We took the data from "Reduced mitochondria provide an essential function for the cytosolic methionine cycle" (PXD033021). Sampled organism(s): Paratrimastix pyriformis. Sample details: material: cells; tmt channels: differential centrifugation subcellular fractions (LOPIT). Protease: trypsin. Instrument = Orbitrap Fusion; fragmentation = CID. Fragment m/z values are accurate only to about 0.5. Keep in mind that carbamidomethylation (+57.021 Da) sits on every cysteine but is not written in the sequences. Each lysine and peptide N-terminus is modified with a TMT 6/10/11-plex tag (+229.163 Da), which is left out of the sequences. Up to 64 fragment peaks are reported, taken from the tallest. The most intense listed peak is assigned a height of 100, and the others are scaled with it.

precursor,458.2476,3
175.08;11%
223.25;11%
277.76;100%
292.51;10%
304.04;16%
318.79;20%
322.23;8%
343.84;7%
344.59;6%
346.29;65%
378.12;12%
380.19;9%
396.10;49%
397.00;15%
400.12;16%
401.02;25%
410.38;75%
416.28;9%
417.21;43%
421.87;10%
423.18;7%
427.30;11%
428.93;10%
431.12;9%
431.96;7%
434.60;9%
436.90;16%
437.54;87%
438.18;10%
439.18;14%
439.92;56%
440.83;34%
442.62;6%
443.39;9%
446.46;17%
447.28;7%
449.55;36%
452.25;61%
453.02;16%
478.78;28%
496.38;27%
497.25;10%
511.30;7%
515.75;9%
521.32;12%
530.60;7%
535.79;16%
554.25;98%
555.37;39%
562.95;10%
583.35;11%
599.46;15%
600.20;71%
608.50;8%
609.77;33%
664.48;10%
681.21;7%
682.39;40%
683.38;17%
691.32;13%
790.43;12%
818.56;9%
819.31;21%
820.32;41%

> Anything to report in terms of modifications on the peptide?
The answer is no.

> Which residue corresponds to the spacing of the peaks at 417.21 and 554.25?
A residue mass of 137.06, that of histidine (H), matches the observed gap of 137.04.

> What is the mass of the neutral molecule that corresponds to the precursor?
Computed: 1371.721 Da. Method: (m/z − 1.00728) × 3.

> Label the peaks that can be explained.
  175.08 y1
  304.04 y2
  417.21 y3
  554.25 y4
  277.76 y4(2+)
  691.32 y5
  346.29 y5(2+)
  790.43 y6
  396.10 y6(2+)
  439.18 y7(2+)
  496.38 b2
  583.35 b3
  682.39 b4
  819.31 b5
  410.38 b5(2+)
  478.78 b6(2+)
  600.20 b8(2+)
  452.25 parent-H2O(3+)
  497.25 b2 M+1
  683.38 b4 M+1

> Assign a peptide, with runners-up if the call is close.
HESVHHIER (firm, 99%)

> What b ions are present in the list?
b2, b3, b4, b5, b6 and b8.

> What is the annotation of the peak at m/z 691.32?
The peak at m/z 691.32 comes from y5, that is, the last 5 residues (HHIER), charge 1+.